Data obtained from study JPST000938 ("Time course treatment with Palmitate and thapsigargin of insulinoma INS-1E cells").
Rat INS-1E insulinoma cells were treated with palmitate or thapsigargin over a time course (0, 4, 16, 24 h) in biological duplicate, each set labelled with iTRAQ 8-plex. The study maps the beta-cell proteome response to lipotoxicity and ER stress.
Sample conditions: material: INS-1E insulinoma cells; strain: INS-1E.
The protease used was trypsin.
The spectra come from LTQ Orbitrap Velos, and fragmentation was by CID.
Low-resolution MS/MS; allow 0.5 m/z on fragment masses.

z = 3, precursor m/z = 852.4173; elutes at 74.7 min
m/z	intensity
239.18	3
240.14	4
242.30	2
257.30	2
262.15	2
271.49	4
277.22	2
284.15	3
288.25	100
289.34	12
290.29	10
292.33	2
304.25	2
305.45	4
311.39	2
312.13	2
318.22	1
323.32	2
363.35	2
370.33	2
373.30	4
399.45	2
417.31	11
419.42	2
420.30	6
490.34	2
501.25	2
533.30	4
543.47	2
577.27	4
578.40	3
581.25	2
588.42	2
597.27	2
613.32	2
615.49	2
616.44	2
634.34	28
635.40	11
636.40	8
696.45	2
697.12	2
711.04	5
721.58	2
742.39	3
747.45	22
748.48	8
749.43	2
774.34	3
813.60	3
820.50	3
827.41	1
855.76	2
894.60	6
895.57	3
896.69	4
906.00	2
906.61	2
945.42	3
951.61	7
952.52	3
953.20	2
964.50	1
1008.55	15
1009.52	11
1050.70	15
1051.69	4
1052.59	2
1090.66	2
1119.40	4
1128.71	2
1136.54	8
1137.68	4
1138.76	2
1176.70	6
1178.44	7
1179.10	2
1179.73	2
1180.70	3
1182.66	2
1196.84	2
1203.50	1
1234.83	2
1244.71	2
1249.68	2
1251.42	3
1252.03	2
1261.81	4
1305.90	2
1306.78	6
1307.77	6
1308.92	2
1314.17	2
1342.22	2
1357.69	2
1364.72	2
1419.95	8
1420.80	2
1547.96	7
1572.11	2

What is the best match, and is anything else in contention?
[iTRAQ8plex]-DLTSDDVQQLQNM[Oxidation]LGC[Carbamidomethyl]ELR (firm)

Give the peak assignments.
y2 288.25, y3 417.31, b1 420.30, b2 533.30, y4 577.27, y5 or b3 634.34, y6 747.45, y6 M+1 748.48, y7 894.60, y7 M+1 895.57, b6 951.61, b6 M+1 952.52, y8 1008.55, y8 M+1 1009.52, b7 1050.70, b7 M+1 1051.69, y9 1136.54, y9 M+1 1137.68, b9 1306.78, b9 M+1 1307.77, b10 1419.95, b10 M+1 1420.80, b11 1547.96